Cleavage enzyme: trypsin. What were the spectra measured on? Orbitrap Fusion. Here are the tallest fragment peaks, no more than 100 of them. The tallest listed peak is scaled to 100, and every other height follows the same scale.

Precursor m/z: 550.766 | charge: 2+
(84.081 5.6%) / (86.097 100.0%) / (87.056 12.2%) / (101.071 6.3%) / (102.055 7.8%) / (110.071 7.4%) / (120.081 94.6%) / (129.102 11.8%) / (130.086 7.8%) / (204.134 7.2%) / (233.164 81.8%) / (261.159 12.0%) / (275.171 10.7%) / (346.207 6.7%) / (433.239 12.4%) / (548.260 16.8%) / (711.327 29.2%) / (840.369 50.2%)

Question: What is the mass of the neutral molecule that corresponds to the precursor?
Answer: 1099.517 Da, which is the difference m/z − 1.00728 multiplied by 2.

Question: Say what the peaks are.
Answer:
204.134	y2 +GK
275.171	y3 +A
346.207	y4 +A
433.239	y5 +S
548.260	y6 +D
711.327	y7 +Y
840.369	y8 +E
261.159	b2 +LF
129.102	y1-H2O
130.086	y1-NH3
233.164	a2
84.081	immonium K-NH3
86.097	immonium L/I
102.055	immonium E
120.081	immonium F

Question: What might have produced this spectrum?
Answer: LFEYDSAAGK
Match confidence: 99%

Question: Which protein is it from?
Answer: RanBD1 domain-containing protein (CHLRE_15g641000v5, A0A2K3CWV1), residues 357 to 366.